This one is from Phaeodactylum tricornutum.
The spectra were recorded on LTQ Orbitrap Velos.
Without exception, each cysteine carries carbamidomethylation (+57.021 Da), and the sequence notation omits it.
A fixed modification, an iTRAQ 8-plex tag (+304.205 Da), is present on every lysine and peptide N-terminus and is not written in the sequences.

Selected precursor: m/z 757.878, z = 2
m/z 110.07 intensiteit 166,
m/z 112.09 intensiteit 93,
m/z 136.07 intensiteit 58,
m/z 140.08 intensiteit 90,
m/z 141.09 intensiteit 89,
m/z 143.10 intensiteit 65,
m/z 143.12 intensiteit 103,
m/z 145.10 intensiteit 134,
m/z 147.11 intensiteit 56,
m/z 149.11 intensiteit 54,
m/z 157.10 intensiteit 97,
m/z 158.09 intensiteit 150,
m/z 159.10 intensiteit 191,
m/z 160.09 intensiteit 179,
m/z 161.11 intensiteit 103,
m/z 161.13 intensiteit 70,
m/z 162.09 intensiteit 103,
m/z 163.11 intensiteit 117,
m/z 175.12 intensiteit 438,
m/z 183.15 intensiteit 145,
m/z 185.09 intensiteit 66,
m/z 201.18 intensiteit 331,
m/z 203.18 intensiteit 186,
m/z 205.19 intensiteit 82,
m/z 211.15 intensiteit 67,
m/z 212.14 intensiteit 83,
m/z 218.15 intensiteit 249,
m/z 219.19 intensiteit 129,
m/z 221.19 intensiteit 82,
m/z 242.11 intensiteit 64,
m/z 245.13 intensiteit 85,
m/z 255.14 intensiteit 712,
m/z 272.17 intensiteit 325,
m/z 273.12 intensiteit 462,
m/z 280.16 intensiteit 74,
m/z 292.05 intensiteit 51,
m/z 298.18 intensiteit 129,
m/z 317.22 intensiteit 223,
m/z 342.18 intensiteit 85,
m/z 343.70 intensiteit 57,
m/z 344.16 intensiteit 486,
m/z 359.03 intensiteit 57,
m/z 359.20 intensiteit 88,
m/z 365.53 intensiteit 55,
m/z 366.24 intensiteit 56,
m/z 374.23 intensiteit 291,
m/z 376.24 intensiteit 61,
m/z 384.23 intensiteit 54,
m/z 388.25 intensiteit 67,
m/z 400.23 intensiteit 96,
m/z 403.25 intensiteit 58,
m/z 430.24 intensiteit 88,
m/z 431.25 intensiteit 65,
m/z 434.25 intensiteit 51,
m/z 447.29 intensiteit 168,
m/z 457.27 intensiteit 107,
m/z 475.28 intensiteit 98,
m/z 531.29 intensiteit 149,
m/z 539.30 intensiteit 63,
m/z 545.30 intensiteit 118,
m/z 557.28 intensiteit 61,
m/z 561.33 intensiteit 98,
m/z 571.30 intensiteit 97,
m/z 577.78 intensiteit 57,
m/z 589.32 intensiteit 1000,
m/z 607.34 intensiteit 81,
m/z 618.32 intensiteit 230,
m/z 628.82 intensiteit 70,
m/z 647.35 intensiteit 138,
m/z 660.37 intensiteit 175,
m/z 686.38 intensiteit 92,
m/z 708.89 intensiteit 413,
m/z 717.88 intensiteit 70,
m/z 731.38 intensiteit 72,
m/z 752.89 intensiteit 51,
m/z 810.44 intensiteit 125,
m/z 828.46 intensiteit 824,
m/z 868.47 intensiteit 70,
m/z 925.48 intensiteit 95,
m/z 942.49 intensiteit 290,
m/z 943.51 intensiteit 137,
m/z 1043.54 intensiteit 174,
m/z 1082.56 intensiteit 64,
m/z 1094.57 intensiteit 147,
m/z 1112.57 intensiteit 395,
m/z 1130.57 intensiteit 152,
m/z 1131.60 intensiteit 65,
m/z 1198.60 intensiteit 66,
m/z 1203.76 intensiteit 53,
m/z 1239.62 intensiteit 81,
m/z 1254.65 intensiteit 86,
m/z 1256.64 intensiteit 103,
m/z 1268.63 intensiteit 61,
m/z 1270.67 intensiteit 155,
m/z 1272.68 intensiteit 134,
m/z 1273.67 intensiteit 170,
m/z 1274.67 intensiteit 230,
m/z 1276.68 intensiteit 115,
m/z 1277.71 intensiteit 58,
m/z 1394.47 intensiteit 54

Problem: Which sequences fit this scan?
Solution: S[Phospho]TNPLSTASPR
Confidence: 0.98
Also possible: -

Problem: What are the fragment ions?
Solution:
589.32: b3-H3PO4
828.46: y8
255.14: y2-NH3
175.12: y1
708.89: precursor-H3PO4++
272.17: y2
942.49: y9
618.32: y6
1043.54: y10
158.09: y1-NH3
531.29: y5
943.51: y9 13C
298.18: internal PLS
810.44: y8-H2O
475.28: b2-H3PO4
925.48: y9-NH3
112.09: R-NH3 immonium
686.38: b4-H3PO4
359.20: y3
430.24: y4
342.18: y3-NH3
280.16: internal PLS-H2O
557.28: internal PLSTAS

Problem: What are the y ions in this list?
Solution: y1, y2, y3, y4, y5, y6, y8, y9 and y10.